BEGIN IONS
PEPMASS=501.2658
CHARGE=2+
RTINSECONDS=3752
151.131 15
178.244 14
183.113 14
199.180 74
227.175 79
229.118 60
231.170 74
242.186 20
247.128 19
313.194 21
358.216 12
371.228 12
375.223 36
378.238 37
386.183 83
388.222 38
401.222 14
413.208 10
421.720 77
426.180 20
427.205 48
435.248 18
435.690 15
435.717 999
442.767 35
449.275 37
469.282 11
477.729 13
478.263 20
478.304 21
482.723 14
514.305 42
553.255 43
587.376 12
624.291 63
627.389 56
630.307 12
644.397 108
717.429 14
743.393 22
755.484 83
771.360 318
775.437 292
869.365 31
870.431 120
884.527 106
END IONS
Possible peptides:
1. NHMAVAFVL - 0.99
PTMs: none; Elemental formula: C46H72N12O11S; Calculated monoisotopic mass: 1000.5164 Da; Error: +0.6 ppm; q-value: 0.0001; Neutral mass: 1000.517 Da; Stretches of unproven order: N1-V5
Fragment ions: 231.170 is y2+, 378.238 is y3+, 449.275 is y4+, 553.255 is b5+, 624.291 is b6+, 771.360 is b7+, 386.183 is b7++, 870.431 is b8+, 435.717 is b8++, 427.205 is b8-NH3++

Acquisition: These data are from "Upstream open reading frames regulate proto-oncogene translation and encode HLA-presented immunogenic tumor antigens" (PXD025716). Sample: Homo sapiens. The sample: material: CD34-enriched hematopoietic progenitor cells from mobilized blood; clinical group: benign (no hematological malignancy); extract: HLA class I peptides (W6/32 immunoaffinity); method: nano-LC-MS/MS, Orbitrap Fusion Lumos, CID, positive. The peptides went into the measurement without being digested by a protease. Fragmentation method: CID.